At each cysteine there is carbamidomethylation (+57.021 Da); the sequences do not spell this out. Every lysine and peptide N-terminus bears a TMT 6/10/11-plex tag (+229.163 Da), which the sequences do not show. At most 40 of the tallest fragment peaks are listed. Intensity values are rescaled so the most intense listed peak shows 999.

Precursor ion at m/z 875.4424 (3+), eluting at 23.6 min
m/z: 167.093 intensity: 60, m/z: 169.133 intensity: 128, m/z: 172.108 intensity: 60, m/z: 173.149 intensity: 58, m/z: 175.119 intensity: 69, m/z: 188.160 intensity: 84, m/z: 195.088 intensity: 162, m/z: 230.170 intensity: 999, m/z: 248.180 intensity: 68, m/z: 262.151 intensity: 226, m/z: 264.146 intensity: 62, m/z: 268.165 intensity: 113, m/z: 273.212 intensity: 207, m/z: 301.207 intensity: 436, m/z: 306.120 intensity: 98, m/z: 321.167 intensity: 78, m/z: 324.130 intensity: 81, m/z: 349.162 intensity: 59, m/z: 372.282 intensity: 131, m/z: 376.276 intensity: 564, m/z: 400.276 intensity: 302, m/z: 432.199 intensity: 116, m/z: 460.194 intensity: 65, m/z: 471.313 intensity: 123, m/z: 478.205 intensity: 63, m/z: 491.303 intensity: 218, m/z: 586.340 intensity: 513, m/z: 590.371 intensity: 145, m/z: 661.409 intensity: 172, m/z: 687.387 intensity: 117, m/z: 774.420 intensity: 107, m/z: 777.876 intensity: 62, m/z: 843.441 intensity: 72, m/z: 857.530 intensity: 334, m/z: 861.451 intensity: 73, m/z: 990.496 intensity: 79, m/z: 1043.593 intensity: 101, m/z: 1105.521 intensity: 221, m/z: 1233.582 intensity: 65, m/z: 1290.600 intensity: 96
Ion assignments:
376.276: y1 +K
491.303: y2 +D
590.371: y3 +V
661.409: y4 +A
857.530: y6 +PV
1043.593: y8 +GE
301.207: b1 +A
400.276: b2 +V
471.313: b3 +A
586.340: b4 +D
687.387: b5 +T
774.420: b6 +S
861.451: b7 +S
990.496: b8 +E
1105.521: b9 +D
1233.582: b10 +Q
1290.600: b11 +G
843.441: b7-H2O
273.212: a1
372.282: a2
167.093: int GH-CO
195.088: int GH
268.165: int PVA
306.120: int HGE-H2O
324.130: int HGE
349.162: int GPGH
478.205: int PGHGE
230.170: cleaved tag
Peptide candidates:
1. AVADTSSEDQGPGHGEPVAVDK (99%)
Mods: only the fixed ones; Precursor mass error: -3.0 ppm; Source protein: Zinc fingers and homeoboxes protein 3 (Zhx3, Q80Z36); Protein's organism: Rattus norvegicus; Residues whose order the peaks leave open: P12-H14, G15-E16, P17-V18

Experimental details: Species sampled: Rattus norvegicus. Recorded for this sample: material: whole brain. Digestion of the proteins employed trypsin. Instrument used: Orbitrap Fusion. Fragmentation used: HCD.